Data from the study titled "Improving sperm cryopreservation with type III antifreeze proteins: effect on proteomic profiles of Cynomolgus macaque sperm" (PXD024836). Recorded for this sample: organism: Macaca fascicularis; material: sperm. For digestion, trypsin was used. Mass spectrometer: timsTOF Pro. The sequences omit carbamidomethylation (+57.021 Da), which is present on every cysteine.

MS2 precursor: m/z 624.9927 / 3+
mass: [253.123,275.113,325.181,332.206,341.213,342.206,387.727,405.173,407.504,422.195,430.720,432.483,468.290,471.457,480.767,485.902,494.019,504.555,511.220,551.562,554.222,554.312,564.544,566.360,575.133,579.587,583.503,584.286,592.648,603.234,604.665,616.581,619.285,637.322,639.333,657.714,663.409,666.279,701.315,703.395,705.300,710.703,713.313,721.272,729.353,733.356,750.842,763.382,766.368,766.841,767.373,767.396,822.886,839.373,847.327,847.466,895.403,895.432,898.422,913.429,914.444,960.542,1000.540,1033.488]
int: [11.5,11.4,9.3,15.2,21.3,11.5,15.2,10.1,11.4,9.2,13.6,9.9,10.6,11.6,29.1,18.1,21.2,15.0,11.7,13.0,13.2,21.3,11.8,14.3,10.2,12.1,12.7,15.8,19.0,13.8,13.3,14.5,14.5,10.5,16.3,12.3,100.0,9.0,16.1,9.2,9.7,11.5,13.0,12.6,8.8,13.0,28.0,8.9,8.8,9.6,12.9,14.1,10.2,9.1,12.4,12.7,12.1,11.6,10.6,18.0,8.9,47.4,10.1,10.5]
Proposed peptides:
* PSPVQQEFPAEPPKPPK (90%)
Calculated monoisotopic mass: 1871.9781 Da; Error: -11.7 ppm; Cleavages seen: 6 of 16; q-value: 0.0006; Neutral mass: 1871.956 Da; Termini: one end was not made by the enzyme
Identified fragments: 325.181 internal-PVQ, 332.206 y6(2+), 341.213 y3, 387.727 y7-18(2+), 405.173 internal-QEF, 480.767 y9(2+), 554.312 y10(2+), 566.360 y5, 637.322 b6, 663.409 y6, 729.353 internal-PVQQEF, 766.368 b7, 895.432 b8-18, 913.429 b8, 960.542 y9